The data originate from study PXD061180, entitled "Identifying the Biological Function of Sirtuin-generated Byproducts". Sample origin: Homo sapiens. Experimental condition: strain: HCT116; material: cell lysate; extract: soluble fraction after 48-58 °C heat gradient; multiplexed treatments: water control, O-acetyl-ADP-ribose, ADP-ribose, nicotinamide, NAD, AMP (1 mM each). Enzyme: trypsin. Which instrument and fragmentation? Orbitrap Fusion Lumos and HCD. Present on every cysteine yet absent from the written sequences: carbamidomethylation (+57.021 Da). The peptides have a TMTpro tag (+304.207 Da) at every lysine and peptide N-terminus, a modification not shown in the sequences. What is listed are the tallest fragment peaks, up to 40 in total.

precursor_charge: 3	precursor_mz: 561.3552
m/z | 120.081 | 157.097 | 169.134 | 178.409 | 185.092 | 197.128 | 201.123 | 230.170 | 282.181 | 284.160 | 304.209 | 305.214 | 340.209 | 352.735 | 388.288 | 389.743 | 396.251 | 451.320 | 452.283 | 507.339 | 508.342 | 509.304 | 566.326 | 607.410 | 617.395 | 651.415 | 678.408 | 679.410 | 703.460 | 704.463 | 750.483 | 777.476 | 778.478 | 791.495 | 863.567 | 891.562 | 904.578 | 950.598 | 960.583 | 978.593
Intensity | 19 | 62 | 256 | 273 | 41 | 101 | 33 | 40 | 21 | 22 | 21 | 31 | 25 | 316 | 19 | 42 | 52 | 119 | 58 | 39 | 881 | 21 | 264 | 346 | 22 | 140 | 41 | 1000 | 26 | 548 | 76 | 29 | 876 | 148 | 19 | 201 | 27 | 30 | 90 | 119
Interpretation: FGGLVLSPVGK (0.99)
PTMs: only the fixed ones | Formula: C67[13C]14H134N14[15N]4O19 | Theoretical neutral mass: 1681.0424 Da | Share of listed intensity explained: 91% | Protein's organism: Homo sapiens | Measured neutral mass: 1681.044 Da | Order not shown by the fragments: none
What each peak is:
120.08	imm. F
157.10	VG internal
169.13	PV-CO internal
185.09	SP internal
197.13	PV internal
201.12	LS internal
284.16	SPV internal
304.21	y3++
305.21	cleaved tag
352.74	y4++
396.25	y5++
451.32	y1
452.28	b1
508.34	y2
509.30	b2
566.33	b3
607.41	y3
651.42	a4
679.41	b4
704.46	y4
750.48	a5
778.48	b5
791.50	y5
863.57	a6
891.56	b6
904.58	y6
950.60	a7
960.58	b7-H2O
978.59	b7